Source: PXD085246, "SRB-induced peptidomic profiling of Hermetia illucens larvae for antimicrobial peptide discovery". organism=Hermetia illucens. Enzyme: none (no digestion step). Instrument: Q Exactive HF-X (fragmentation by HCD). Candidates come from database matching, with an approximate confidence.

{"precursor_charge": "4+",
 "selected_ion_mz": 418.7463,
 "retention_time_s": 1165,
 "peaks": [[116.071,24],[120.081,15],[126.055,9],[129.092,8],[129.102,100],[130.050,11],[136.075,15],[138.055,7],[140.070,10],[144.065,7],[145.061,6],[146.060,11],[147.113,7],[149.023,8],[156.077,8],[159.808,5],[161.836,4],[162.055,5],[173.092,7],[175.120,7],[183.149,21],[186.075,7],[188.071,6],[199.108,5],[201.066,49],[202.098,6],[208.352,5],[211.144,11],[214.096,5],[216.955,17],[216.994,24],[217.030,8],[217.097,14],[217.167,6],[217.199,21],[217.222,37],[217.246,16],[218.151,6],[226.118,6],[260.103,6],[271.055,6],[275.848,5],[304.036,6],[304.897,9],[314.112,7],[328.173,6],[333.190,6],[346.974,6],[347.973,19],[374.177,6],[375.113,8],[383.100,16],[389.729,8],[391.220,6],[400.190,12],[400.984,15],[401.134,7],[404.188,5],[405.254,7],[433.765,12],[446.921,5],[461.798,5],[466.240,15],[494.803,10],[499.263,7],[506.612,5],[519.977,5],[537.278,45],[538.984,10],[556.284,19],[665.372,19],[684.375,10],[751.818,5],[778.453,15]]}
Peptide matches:
1. GGGRIDKPILKAGRAY (0.99)
PTMs: none
Formula: C74H126N24O20
Precursor mass error: -1.2 ppm
Backbone bonds with an ion: 10 of 15
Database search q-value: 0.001
Ions assigned:
mz,ion
466.240,y4
537.278,y5
665.372,y6
333.190,y6 2+
778.453,y7
389.729,y7 2+
494.803,y9 2+
519.977,y14 3+
538.984,y15 3+
328.173,b4
556.284,b6
684.375,b7
391.220,b8 2+
156.077,b4-NH3 2+
136.075,imm(Y)